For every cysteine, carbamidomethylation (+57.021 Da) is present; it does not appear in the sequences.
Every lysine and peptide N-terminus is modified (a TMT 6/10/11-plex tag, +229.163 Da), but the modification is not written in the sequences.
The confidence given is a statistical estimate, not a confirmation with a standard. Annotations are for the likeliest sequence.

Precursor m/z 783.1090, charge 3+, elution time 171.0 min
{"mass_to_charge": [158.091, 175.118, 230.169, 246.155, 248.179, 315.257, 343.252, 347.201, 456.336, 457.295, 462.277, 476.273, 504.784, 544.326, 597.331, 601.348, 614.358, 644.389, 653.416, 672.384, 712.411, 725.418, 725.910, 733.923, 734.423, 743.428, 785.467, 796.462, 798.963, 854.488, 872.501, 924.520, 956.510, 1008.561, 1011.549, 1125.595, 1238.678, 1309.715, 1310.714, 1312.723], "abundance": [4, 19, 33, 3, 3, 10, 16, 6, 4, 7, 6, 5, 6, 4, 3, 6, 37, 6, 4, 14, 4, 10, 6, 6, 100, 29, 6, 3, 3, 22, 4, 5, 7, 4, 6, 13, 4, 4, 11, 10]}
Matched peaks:
175.118,y1 +R
956.510,y9
798.963,y13^2
343.252,b1 +L
456.336,b2 +L
158.091,y1-NH3
653.416,b4-H3PO4
315.257,a1
230.169,cleaved tag
Best hit: LLQS[Phospho]PVSKPSTPTAVQR
Probability: 0.90
Formula: C95[13C]8H178N25[15N]2O32P
Calculated monoisotopic mass: 2346.3078 Da
Backbone bonds with an ion: 5 of 16
From protein: Nephrocystin 3-like N-terminal domain-containing protein (CHLRE_04g222000v5, A0A2K3DUD7)
Residues: 75-91
Observed mass: 2346.305 Da

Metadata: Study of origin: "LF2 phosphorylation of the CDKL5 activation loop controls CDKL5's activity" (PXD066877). Species of origin: Chlamydomonas reinhardtii. Sample details: method: TMT 6-plex, Q Exactive Plus. Digested with trypsin. Fragmented using HCD.